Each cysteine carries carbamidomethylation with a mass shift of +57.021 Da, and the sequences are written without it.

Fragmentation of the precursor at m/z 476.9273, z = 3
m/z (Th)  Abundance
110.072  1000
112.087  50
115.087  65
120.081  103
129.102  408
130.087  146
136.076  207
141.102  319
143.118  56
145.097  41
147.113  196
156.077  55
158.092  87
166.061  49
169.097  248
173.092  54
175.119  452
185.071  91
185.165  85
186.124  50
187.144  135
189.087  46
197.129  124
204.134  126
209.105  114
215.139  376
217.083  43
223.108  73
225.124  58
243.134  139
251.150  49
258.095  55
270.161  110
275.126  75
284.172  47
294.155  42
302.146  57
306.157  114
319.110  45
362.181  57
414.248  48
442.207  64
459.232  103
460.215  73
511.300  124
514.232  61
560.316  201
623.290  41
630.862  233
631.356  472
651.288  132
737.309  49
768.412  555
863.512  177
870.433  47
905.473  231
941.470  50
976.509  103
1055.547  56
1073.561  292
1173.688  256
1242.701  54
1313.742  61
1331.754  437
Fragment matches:
| m/z | ion |
|---|---|
| 175.119 | y1+ +R |
| 560.316 | y6+ |
| 631.356 | y7+ +A |
| 768.412 | y8+ +H |
| 905.473 | y9+ +H |
| 976.509 | y10+ +A |
| 1073.561 | y11+ +P |
| 243.134 | b2+ +EL |
| 158.092 | y1-NH3+ |
| 1055.547 | y11-H2O+ |
| 225.124 | b2-H2O+ |
| 215.139 | a2+ |
| 141.102 | internal-PA-CO |
| 169.097 | internal-PA |
| 209.105 | internal-AH |
| 275.126 | internal-HH |
| 306.157 | internal-PAH |
| 110.072 | imm. H |
| 112.087 | imm. R-NH3 |
Proposed sequence: ELLPAHHAGSGLAR (prob. 0.99)
Modified residues: none; Mass error: -2.3 ppm; Explained intensity: 52%; Bond coverage: 8 of 13; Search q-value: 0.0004; Protein match: Protein ST7 homolog (LOC118282014, A0A9R0DKP6); Species: Spodoptera frugiperda; Residues whose order the peaks leave open: E1-L2, G9-A13

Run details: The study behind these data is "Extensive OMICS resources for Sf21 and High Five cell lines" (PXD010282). Species listed for the study: Spodoptera frugiperda and Trichoplusia ni. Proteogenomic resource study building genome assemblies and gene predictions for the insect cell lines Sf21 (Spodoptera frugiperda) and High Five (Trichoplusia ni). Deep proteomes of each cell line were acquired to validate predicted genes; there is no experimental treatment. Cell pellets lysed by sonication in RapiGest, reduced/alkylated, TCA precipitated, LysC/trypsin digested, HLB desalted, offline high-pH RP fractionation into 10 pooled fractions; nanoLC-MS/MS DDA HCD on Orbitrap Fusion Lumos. The sample: strain: Sf21; material: cells; extract: tryptic peptides, high pH reversed-phase prefractionated; method: MaxQuant Andromeda peak list, HCD FTMS. Protein digestion was performed with trypsin. These are deconvoluted peaks, so an ion of higher charge, the precursor included, can appear at its 1+ m/z.